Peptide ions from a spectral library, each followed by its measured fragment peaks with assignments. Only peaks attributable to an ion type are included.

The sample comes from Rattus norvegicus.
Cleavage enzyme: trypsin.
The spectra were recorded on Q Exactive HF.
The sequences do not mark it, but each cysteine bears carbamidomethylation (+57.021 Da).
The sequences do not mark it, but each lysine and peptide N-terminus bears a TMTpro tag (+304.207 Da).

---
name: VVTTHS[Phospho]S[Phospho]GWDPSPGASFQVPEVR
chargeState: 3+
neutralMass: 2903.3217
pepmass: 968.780
mz: [1370.7064, 1186.6221, 1436.6499, 500.2832, 110.0712, 120.0807, 175.1189, 961.5135, 705.4469, 274.1872, 1534.6290, 604.3973, 305.2142, 1273.6552, 1485.7288, 404.2822, 1089.5669, 503.3514, 1352.6903, 1135.5472, 1078.5240, 227.1030, 169.1334, 155.0813, 727.4094, 226.1184, 421.7566, 197.1286, 199.1079]
intensity: [100, 47, 33, 22, 20, 17, 14, 14, 13, 12, 12, 11, 10, 9, 9, 9, 9, 8, 8, 8, 7, 7, 6, 5, 5, 5, 4, 4, 4]
ann: ["y(13)", "y(11)", "b(10)-H3PO4", "y(4)", "Imm-H", "Imm-F", "y(1)", "y(8)", "b(4)", "y(2)", "b(10)", "b(3)", "intact tag", "y(12)", "y(14)", "b(1)", "y(10)", "b(2)", "y(13)-H2O", "b(8)-H3PO4", "b(7)-H3PO4", "int. PE", "int. VP-CO", "int. PG", "y(6)", "int. PGA", "b(5)(2+)", "int. VP", "int. PE-CO"]
Certainty: confident, 98%

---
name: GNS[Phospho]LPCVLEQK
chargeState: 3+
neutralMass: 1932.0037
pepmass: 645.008
mz: [658.3832, 451.3192, 708.4199, 545.2991, 579.3777, 258.0902, 821.5032, 562.3505, 230.0954, 357.1585, 915.4659, 690.4082, 305.2141, 756.3601, 476.2777, 1014.5330, 920.5722, 1013.4443, 215.1384, 243.1335, 470.2424, 362.2344, 185.1643, 599.2857, 213.1594, 561.3649, 290.1924]
intensity: [100, 38, 24, 24, 21, 19, 17, 15, 14, 9, 9, 7, 6, 5, 5, 5, 4, 4, 3, 3, 3, 2, 2, 2, 2, 2, 2]
ann: ["b(4)-H3PO4", "y(1)", "y(3)", "b(3)-H3PO4", "y(2)", "int. PC", "y(4)", "y(2)-NH3", "int. PC-CO", "int. PCV", "b(6)-H3PO4", "y(3)-H2O", "intact tag", "b(4)", "b(2)", "b(7)-H3PO4", "y(5)", "b(6)", "int. LE-CO", "int. LE", "int. LPCV", "b(1)", "int. VL-CO", "int. PCVLE", "int. VL", "y(2)-H2O", "y(2)(2+)"]
Certainty: confident, 99%